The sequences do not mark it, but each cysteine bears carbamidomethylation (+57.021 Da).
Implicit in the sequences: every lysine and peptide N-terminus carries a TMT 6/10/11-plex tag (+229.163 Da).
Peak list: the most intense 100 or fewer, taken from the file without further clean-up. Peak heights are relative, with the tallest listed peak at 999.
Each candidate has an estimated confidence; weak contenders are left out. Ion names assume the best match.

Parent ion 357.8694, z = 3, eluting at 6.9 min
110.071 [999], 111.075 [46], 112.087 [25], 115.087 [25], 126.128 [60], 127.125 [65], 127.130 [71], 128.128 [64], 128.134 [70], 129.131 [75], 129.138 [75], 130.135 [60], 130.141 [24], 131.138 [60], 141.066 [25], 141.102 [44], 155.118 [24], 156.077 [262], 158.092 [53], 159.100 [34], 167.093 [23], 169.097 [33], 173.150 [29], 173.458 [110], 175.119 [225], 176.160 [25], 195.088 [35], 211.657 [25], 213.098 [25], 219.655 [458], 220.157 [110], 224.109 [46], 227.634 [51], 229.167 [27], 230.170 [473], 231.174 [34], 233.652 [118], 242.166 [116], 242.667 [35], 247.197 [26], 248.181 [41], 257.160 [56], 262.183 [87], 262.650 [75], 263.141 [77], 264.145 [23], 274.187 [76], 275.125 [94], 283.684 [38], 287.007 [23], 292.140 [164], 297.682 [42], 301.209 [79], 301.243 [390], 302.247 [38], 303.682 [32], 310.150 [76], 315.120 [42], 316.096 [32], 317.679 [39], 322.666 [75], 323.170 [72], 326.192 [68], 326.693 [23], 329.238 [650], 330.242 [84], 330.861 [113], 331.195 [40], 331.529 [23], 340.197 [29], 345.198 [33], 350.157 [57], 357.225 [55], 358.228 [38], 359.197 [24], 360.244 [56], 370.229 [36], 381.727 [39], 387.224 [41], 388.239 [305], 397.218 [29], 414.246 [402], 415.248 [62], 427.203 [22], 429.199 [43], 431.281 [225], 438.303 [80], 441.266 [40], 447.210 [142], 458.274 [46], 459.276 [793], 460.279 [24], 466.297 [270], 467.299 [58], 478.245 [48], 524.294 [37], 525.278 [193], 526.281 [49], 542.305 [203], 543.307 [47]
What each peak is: 110.07 (H immonium), 111.08 (H immonium 13C), 112.09 (R-NH3 immonium), 126.13 (reporter ion), 127.13 (reporter ion), 127.13 (reporter ion), 128.13 (reporter ion), 128.13 (reporter ion), 129.13 (reporter ion), 129.14 (reporter ion), 130.14 (reporter ion), 130.14 (reporter ion), 131.14 (reporter ion), 158.09 (y1-NH3), 175.12 (y1), 230.17 (intact tag), 231.17 (intact tag 13C), 233.65 (b2++), 257.16 (y2-NH3), 274.19 (y2), 297.68 (b3++), 301.24 (a1), 302.25 (a1 13C), 317.68 (b4-NH3++), 326.19 (b4++), 326.69 (b4++ 13C), 329.24 (b1), 330.24 (b1 13C), 357.23 (y3-CH4SO), 414.25 (y4-CH4SO), 415.25 (y4-CH4SO 13C), 438.30 (a2), 466.30 (b2), 467.30 (b2 13C), 478.25 (y4), 542.31 (y5-CH4SO), 543.31 (y5-CH4SO 13C)
Hits:
#1 VHQGM[Oxidation]VR - 99%
PTMs: oxidation on M5
Elemental formula: C42[13C]4H79N14[15N]O12S
Calculated mass: 1070.5858 Da
Mass error: +0.5 ppm
Intensity explained: 51%
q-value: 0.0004
Taxon: Homo sapiens
Neutral mass: 1070.586 Da
Order not shown by the fragments: none

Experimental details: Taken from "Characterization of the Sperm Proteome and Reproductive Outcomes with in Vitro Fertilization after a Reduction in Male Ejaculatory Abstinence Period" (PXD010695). The sample material stems from Homo sapiens. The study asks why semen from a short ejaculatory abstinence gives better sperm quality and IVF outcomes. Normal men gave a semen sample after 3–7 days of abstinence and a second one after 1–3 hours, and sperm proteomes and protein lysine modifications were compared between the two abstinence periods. Conditions of this sample: material: sperm from semen; clinical group: normal. Proteins were cut into peptides with trypsin. Note that the data were acquired on Orbitrap Fusion with HCD fragmentation.